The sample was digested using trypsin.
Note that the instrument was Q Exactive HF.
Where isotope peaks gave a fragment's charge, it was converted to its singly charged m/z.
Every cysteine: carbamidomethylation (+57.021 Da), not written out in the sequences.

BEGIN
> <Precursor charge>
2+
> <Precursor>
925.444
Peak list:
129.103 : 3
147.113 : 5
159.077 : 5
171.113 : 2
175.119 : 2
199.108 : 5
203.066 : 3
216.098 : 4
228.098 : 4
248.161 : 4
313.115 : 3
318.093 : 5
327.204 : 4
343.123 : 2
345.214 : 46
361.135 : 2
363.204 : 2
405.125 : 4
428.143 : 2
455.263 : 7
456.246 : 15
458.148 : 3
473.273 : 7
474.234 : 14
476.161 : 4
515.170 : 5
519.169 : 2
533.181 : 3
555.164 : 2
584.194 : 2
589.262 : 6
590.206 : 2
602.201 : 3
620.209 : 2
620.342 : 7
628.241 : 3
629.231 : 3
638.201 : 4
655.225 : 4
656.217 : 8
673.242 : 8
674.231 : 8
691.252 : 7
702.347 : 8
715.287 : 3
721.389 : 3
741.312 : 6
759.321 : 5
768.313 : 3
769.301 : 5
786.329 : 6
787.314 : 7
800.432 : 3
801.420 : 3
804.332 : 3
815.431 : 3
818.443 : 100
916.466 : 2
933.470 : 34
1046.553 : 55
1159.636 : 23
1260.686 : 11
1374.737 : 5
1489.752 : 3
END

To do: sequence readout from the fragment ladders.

Given a precursor m/z of 925.444 and a charge of 2+, the neutral mass equals 1848.873 Da.

The y series is read from the C-terminus and starts from water plus a proton (19.018):
y1 147.113: +128.095 = K
y2 248.161: +101.048 = T
y3 345.214: +97.053 = P
y4 473.273: +128.059 = Q
y5 620.342: +147.069 = F
y6 721.389: +101.047 = T
y7 818.443: +97.054 = P
y8 933.470: +115.027 = D
y9 1046.553: +113.083 = L/I
y10 1159.636: +113.083 = L/I
y11 1260.686: +101.050 = T
y12 1374.737: +114.051 = N
y13 1489.752: +115.015 = D
Beyond the last y ion, up to the whole peptide (MH+): 360.13 = a gap that this step does not resolve

b series, N-terminal end first, starting from the mass of a proton (1.007):
b2 159.077: +158.070 = a gap, perhaps A + S, or G + T
b4 361.135: +202.058 = a gap, perhaps A + M, or D + S
b5 476.161: +115.026 = D
b6 590.206: +114.045 = N
b7 691.252: +101.046 = T
b8 804.332: +113.080 = L/I

These steps get as far as <gap 158.070><gap 202.058>DNTLLDPTFQPTK, leaving the gaps open. L stands for leucine or isoleucine, which have the same mass.

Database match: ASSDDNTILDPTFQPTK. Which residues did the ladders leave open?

158.070 = AS (calculated 158.069)
202.058 = SD (calculated 202.059)
Whole peptide: calculated 1848.874 Da, measured 1848.873.

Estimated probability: 99%
Explained peaks: y1 +K (147.113); y2 +T (248.161); y3 +P (345.214); y4 +Q (473.273); y5 +F (620.342); y6 +T (721.389); y7 +P (818.443); y8 +D (933.470); y9 +L (1046.553); y10 +I (1159.636); y11 +T (1260.686); y12 +N (1374.737); y13 +D (1489.752); b2 +AS (159.077); b4 +SD (361.135); b5 +D (476.161); b6 +N (590.206); b7 +T (691.252); b8 +I (804.332); y1-H2O (129.103); y3-H2O (327.204); y4-H2O (455.263); y4-NH3 (456.246); y7-H2O (800.432); y7-NH3 (801.420); b3-H2O (228.098); b4-H2O (343.123); b5-H2O (458.148); b7-H2O (673.242); b7-NH3 (674.231); b8-H2O (786.329); b8-NH3 (787.314); int PT-CO (171.113); int PT (199.108); int SD (203.066); int NT (216.098); int SDD (318.093); int SSDD (405.125); int PTFQ (474.234)